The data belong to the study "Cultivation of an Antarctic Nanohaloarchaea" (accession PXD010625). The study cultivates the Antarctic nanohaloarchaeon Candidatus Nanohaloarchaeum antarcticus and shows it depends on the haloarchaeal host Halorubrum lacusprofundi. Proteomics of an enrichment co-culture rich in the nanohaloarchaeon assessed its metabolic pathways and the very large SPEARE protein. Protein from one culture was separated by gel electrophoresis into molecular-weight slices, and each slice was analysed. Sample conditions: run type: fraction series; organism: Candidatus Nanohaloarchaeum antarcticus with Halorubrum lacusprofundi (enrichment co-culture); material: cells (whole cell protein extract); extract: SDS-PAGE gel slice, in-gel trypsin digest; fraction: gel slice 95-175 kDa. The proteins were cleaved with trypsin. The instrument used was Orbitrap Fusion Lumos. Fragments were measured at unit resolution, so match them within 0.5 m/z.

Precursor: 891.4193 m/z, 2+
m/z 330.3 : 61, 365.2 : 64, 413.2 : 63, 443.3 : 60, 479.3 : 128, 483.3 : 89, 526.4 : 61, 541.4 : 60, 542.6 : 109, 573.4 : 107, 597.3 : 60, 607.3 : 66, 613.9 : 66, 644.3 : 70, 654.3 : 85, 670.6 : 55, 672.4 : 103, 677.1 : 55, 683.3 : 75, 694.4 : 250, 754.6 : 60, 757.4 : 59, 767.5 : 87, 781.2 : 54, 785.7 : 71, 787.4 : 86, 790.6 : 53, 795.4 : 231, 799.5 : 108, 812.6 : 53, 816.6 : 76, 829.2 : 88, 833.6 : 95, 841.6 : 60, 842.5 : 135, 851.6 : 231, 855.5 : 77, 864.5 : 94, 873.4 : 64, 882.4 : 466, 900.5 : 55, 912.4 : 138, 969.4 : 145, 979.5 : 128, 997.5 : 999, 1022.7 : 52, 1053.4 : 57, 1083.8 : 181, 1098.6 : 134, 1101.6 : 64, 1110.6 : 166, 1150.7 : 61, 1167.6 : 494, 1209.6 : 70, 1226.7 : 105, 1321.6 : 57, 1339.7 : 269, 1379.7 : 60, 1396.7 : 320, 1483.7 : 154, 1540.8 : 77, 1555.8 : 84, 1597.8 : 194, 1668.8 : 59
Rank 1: IAGGSGD(+57.02)GIDSTSQNFAK, 90%
Modifications: carbamidomethylation on D7
Elemental formula: C73H116N22O30
Mass error: +0.7 ppm
Intensity explained: 59%
Bonds covered: 15 of 17
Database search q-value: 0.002
Precursor neutral mass: 1780.824 Da
Annotated peaks:
365.2,y3
479.3,y4
607.3,y5
694.4,y6
795.4,y7
997.5,y9
1110.6,y10
1167.6,y11
1339.7,y12
670.6,y12++
1396.7,y13
1483.7,y14
1540.8,y15
1597.8,y16
799.5,y16++
1668.8,y17
443.3,b6
672.4,b8
900.5,b10
864.5,y8-H2O
979.5,y9-H2O
1150.7,y11-NH3
1321.6,y12-H2O
1379.7,y13-NH3
597.3,b7-H2O
654.3,b8-H2O
767.5,b9-H2O
969.4,b11-H2O
644.3,a8
757.4,a9